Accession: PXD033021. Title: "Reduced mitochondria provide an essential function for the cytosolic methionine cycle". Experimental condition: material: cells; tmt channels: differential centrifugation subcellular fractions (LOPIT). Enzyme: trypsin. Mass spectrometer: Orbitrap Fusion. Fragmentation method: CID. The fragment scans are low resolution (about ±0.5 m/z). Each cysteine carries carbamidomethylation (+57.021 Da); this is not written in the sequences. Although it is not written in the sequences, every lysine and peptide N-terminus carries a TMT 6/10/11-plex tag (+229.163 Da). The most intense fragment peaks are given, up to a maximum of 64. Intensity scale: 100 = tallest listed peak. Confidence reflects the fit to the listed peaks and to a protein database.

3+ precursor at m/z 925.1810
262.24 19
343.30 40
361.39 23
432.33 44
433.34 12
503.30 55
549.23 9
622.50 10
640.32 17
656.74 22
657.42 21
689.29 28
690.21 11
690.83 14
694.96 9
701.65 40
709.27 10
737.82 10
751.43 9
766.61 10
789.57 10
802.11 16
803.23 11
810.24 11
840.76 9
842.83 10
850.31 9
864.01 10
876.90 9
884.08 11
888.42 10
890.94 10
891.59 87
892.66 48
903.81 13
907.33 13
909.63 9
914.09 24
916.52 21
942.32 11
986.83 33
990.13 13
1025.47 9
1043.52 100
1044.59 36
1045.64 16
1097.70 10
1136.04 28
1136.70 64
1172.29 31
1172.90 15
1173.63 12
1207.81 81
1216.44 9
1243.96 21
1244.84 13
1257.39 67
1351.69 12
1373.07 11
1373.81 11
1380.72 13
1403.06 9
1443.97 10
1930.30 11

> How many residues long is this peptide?
24 residues in total.

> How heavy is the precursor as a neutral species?
Mass (neutral) 2772.521 Da, computed as (m/z − 1.00728) × 3.

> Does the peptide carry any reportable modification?
No, there is none to report.

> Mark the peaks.
mz,ion
262.24,y2
343.30,b1
361.39,y3
432.33,y4
433.34,y4 isotope
503.30,y5
622.50,y11^2+
689.29,y6
690.21,y6 isotope
701.65,b12^2+
891.59,b7
892.66,b7 isotope
942.32,y17^2+
986.83,b17^2+
1043.52,b18^2+
1136.04,b19^2+
1216.44,y23^2+
1443.97,y13

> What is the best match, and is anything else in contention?
LPPPTGVPQTLAEAQNQLWAAVSR [0.99]